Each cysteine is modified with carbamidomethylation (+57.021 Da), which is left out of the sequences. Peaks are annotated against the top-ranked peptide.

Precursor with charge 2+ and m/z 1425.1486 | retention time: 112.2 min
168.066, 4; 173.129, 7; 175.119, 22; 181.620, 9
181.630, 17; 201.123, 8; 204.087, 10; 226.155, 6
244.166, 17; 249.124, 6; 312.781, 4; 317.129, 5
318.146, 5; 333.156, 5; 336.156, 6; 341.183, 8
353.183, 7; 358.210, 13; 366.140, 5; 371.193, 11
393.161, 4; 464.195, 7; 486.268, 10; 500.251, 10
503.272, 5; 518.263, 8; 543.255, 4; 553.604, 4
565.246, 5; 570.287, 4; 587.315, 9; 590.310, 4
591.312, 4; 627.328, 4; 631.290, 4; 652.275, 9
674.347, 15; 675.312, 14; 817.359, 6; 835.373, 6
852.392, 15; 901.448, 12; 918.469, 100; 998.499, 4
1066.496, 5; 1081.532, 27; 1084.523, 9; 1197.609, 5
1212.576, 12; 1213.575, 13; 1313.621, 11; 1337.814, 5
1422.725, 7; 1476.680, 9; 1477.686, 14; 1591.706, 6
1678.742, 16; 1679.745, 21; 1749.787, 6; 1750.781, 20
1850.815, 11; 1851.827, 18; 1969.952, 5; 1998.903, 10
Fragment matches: 244.166 [y2 +PK]; 358.210 [y3 +N]; 486.268 [y4 +Q]; 587.315 [y5 +T]; 674.347 [y6 +S]; 918.469 [y8 +PF]; 1081.532 [y9 +Y]; 1212.576 [y10 +M]; 1313.621 [y11 +T]; 1476.680 [y12 +Y]; 1591.706 [y13 +D]; 1678.742 [y14 +S]; 1749.787 [y15 +A]; 1850.815 [y16 +T]; 201.123 [b2 +SL]; 852.392 [b8]; 226.155 [y2-18]; 341.183 [y3-17]; 570.287 [y5-17]; 901.448 [y8-17]; 371.193 [b4-18]; 518.263 [b5-18]; 835.373 [b8-17]; 173.129 [a2]; 249.124 [int. TF]; 317.129 [int. MNA]; 318.146 [int. STF-18]; 333.156 [int. NAF]; 336.156 [int. STF]; 393.161 [int. FMN]; 464.195 [int. FMNA]; 675.312 [int. PFSTQN]; 1213.575 [y10 M+1]; 1477.686 [y12 M+1]; 1679.745 [y14 M+1]; 1851.827 [y16 M+1]
Potential peptides:
1. SLSTFMNAFTASDYTMYPFSTQNPK, secure, 99%
Modified residues: none; Molecular formula: C128H185N29O41S2; Calculated monoisotopic mass: 2848.2724 Da; Error: +3.6 ppm; Backbone bonds with an ion: 16 of 24; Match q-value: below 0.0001; Residues whose order the peaks leave open: S1-L2, S3-A8, P18-F19, P24-K25

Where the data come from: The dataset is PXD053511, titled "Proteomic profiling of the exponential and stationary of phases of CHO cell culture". Origin (species): Cricetulus griseus. A non-antibody-producing CHO-K1GS cell line was grown in shake flasks to compare the proteome of exponential and stationary growth phases. Cells were harvested at 96 h (exponential, n = 4 flasks) and at 168 h (stationary, n = 4 flasks) after seeding. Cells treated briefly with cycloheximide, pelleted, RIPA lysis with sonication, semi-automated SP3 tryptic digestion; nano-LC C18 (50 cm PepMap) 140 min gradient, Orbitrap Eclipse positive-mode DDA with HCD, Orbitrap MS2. Experimental condition: strain: CHO-K1GS (non-antibody producing); material: cell pellet; medium: CD FortiCHO with 4 mM L-glutamine; treatment: cycloheximide before harvest; dose: 100 µg/ml for 5 min; time: 96 h (exponential phase). The digestion used trypsin. Setup: Orbitrap Eclipse, HCD.